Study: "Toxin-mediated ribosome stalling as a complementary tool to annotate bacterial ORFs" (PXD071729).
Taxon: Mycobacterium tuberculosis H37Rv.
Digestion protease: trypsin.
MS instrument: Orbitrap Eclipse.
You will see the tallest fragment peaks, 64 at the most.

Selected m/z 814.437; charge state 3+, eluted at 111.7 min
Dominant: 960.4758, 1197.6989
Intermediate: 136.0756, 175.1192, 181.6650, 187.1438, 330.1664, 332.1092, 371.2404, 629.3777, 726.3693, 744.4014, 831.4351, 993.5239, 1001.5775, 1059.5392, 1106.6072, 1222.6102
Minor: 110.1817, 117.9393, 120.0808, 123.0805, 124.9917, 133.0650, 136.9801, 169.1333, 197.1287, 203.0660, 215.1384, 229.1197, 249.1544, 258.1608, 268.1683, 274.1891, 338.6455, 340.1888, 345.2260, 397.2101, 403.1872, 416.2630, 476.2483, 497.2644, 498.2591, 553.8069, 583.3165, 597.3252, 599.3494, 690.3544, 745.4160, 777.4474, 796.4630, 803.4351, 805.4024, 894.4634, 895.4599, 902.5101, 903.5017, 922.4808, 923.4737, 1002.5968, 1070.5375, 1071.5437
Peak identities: 175.1192 -> y1; 274.1891 -> y2; 345.2260 -> y3; 416.2630 -> y4; 629.3777 -> y6; 744.4014 -> y7; 831.4351 -> y8; 960.4758 -> y9; 1059.5392 -> y10; 1222.6102 -> y11; 215.1384 -> b2; 330.1664 -> b3; 498.2591 -> b5; 597.3252 -> b6; 726.3693 -> b7; 894.4634 -> b9; 993.5239 -> b10; 1106.6072 -> b11; 197.1287 -> b2-H2O; 805.4024 -> b8-H2O; 187.1438 -> a2; 203.0660 -> internal-SD; 229.1197 -> internal-LD; 268.1683 -> internal-PAV; 332.1092 -> internal-ESD; 397.2101 -> internal-LDPA; 136.0756 -> Y immonium
Putative IDs:
1) TLDPAVEPAVLLYVESDNVAAVR [99%]
Modified residues: none | Theoretical neutral mass: 2440.2850 Da | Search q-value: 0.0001 | From protein: Mycothiol acetyltransferase (mshD, P9WJM7) | Measured neutral mass: 2440.289 Da